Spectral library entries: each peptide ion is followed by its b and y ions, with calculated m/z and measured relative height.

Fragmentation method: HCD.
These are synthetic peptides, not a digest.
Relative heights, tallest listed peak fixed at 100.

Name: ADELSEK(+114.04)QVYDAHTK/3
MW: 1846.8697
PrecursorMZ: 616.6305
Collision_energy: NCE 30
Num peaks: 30
147.113 11 y1
187.071 75 b2
248.160 15 y2
286.145 3 y5++
316.114 55 b3
367.677 13 y6++
385.219 13 y3
417.211 3 y7++
429.198 9 b4
444.209 3 b7++
456.257 26 y4
481.241 3 y8++
508.238 3 b8++
516.230 4 b5
557.772 3 b9++
571.283 42 y5
602.309 28 y9++
645.273 4 b6
666.831 7 y10++
710.347 61 y11++
734.347 100 y6
766.889 36 y12++
831.410 18 y13++
833.415 45 y7
887.411 8 b7
888.924 13 y14++
961.474 24 y8
1015.469 10 b8
1114.537 4 b9
1203.612 3 y9

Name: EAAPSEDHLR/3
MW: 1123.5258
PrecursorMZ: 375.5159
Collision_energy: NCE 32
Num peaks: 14
175.119 35 y1
201.087 7 b2
213.135 12 y3++
270.648 13 y4++
288.203 17 y2
335.169 6 y5++
378.685 66 y6++
425.262 54 y3
427.212 50 y7++
462.730 2 y8++
540.289 40 y4
669.331 30 y5
756.363 100 y6
853.416 5 y7

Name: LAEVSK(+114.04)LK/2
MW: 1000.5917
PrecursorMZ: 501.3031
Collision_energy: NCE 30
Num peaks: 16
147.113 13 y1
185.128 76 b2
260.197 9 y2
314.171 35 b3
344.721 2 y5++
409.243 1 y6++
413.239 4 b4
444.761 7 y7++
500.271 2 b5
502.335 14 y3
589.367 74 y4
688.435 59 y5
742.409 4 b6
817.478 100 y6
855.493 1 b7
888.515 60 y7

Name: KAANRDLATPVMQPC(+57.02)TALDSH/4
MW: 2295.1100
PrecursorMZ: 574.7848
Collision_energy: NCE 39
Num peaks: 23
156.077 100 y1
243.109 36 y2
328.677 2 b6++
358.136 18 y3
385.219 3 b4
402.171 3 y7++
420.738 8 b8++
450.698 10 y8++
471.262 34 b9++
519.788 33 b10++
542.257 11 y5
569.322 38 b11++
634.843 5 b12++
643.305 15 y6
656.347 4 b6
698.872 4 b13++
769.432 5 b7
803.335 6 y7
840.469 6 b8
900.388 14 y8
941.516 14 b9
1137.637 5 b11
1268.678 1 b12

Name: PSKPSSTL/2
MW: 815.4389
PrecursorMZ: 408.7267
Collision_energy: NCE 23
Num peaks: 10
132.102 30 y1
185.092 10 b2
233.150 17 y2
313.187 21 b3
343.179 39 b7++
504.266 23 y5
584.304 17 b6
632.361 27 y6
685.352 29 b7
719.393 100 y7

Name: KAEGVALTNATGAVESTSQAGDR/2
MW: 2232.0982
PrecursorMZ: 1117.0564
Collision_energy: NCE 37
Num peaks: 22
175.119 72 y1
200.139 11 b2
329.182 49 b3
347.167 11 y3
418.204 27 y4
485.272 48 b5
556.309 40 b6
633.295 29 y6
669.393 30 b7
734.343 10 y7
770.441 10 b8
821.375 69 y8
950.417 64 y9
1049.486 47 y10
1120.523 27 y11
1177.544 100 y12
1278.592 88 y13
1349.629 54 y14
1463.672 84 y15
1564.720 76 y16
1677.804 36 y17
1748.841 30 y18

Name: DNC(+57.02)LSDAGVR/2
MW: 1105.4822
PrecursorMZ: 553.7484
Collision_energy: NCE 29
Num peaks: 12
175.119 7 y1
230.077 18 b2
274.187 2 y2
331.209 10 y3
390.108 27 b3
402.246 30 y4
439.213 12 y8++
503.192 1 b4
517.273 23 y5
604.305 100 y6
717.389 49 y7
877.420 26 y8

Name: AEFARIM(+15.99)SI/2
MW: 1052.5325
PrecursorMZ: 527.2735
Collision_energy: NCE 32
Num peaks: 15
132.102 14 y1
201.087 84 b2
219.134 36 y2
348.155 13 b3
366.169 7 y3
427.234 4 y7++
479.253 3 y4
575.294 21 b5
635.354 29 y5
688.378 13 b6
706.392 42 y6
835.413 24 b7
853.460 100 y7
922.445 5 b8
982.503 4 y8

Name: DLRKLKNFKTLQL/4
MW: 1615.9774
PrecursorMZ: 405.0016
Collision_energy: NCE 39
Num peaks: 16
132.102 100 y1
229.118 8 b2
313.703 7 b5++
377.750 26 b6++
385.219 20 b3
415.587 21 b10+++
434.772 15 b7++
453.282 8 b11+++
508.306 35 b8++
513.314 34 b4
572.353 32 b9++
622.877 16 b10++
626.398 21 b5
754.493 21 b6
868.536 7 b7
1015.605 7 b8

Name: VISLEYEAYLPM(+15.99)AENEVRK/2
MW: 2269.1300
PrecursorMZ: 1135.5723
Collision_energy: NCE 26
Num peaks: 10
834.424 7 b7
864.917 7 y14++
905.461 14 b8
1029.496 21 y17++
1068.525 21 b9
1089.536 100 y9
1181.609 14 b10
1202.620 29 y10
1365.683 14 y11
1436.720 14 y12

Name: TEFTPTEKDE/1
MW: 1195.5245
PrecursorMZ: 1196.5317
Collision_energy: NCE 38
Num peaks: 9
231.098 100 b2
263.087 2 y2
378.166 18 b3
391.182 35 y3
479.214 4 b4
520.225 9 y4
621.273 5 y5
718.325 17 y6
819.373 2 y7

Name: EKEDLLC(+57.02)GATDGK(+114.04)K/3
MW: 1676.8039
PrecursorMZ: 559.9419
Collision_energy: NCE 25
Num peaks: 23
147.113 8 y1
331.677 23 y5++
364.695 7 b6++
367.196 9 y6++
395.706 12 y7++
444.710 7 b7++
446.272 32 y3
473.221 10 b8++
475.722 70 y8++
502.214 5 b4
508.740 7 b9++
532.264 11 y9++
561.299 49 y4
615.298 27 b5
662.347 98 y5
710.840 7 y12++
728.383 40 b6
733.384 28 y6
790.405 100 y7
888.413 11 b7
945.435 17 b8
950.436 38 y8
1016.472 14 b9

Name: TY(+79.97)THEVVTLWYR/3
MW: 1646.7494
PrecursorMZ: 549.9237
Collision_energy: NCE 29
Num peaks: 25
175.119 11 y1
262.634 2 y3++
292.099 4 b4++
319.176 4 y4++
338.182 19 y2
345.085 9 b2
356.621 49 b5++
369.700 1 y5++
406.155 44 b6++
455.689 11 b7++
506.213 8 b8++
524.262 82 y3
583.191 18 b4
601.819 5 y9++
637.346 47 y4
652.343 7 y10++
712.234 42 b5
738.393 100 y5
773.858 11 y11++
811.302 40 b6
837.462 45 y6
910.371 14 b7
936.530 12 y7
1011.418 5 b8
1065.573 6 y8